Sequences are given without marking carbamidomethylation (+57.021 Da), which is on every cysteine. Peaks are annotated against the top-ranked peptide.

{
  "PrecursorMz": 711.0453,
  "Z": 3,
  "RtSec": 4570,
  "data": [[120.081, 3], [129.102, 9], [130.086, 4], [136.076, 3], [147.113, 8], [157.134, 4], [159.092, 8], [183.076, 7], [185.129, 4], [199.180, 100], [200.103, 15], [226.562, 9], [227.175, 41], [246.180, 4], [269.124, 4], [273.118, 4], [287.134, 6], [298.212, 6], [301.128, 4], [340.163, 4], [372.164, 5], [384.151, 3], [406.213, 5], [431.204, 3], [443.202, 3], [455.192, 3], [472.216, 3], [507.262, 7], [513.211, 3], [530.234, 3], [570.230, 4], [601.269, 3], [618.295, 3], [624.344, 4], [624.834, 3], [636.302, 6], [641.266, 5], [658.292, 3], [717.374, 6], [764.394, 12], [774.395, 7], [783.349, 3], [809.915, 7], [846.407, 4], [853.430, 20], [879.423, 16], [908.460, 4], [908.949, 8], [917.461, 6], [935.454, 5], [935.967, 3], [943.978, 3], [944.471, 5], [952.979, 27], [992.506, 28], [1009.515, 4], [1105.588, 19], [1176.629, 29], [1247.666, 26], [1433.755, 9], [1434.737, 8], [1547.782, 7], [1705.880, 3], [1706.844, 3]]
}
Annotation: y1 +K = 147.113, y2 +V = 246.180, y3 +C = 406.213, y4 +T = 507.262, y5 +E = 636.302, y6 +K = 764.394, y7 +D = 879.423, y8 +L = 992.506, y9 +I = 1105.588, y10 +A = 1176.629, y11 +A = 1247.666, y12 +W = 1433.755, y12^2 = 717.374, y13 +N = 1547.782, y13^2 = 774.395, y14^2 +A = 809.915, y15^2 +S = 853.430, y16^2 +Q = 917.461, y17^2 +A = 952.979, y18^2 +I = 1009.515, b2 +II = 227.175, b3 +A = 298.212, y1-18 = 129.102, y1-17 = 130.086, y5-18 = 618.295, y7-18^2 = 431.204, y16-18^2 = 908.460, y16-17^2 = 908.949, y17-18^2 = 943.978, y17-17^2 = 944.471, a2 = 199.180, int IA-28 = 157.134, int IA = 185.129, int AQ = 200.103, int AQS-18 = 269.124, int SAN = 273.118, int AQS = 287.134, int NW = 301.128, int ANW = 372.164, int ANWA = 443.202, imm(W) = 159.092
Hits:
#1 IIAQSANWAAILDKETCVK: 0.99
Molecular formula: C94H155N25O29S
Theoretical neutral mass: 2130.1143 Da
Precursor error: -0.1 ppm
Bonds covered: 18 of 18
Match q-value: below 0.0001
Taxon: Fervidobacterium pennivorans
Termini: one end was not made by the enzyme

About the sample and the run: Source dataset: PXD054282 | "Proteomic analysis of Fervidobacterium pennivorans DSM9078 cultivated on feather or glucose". The analysed material came from Fervidobacterium pennivorans DSM 9078. The proteins underwent trypsin digestion. MS used: Orbitrap Exploris 480.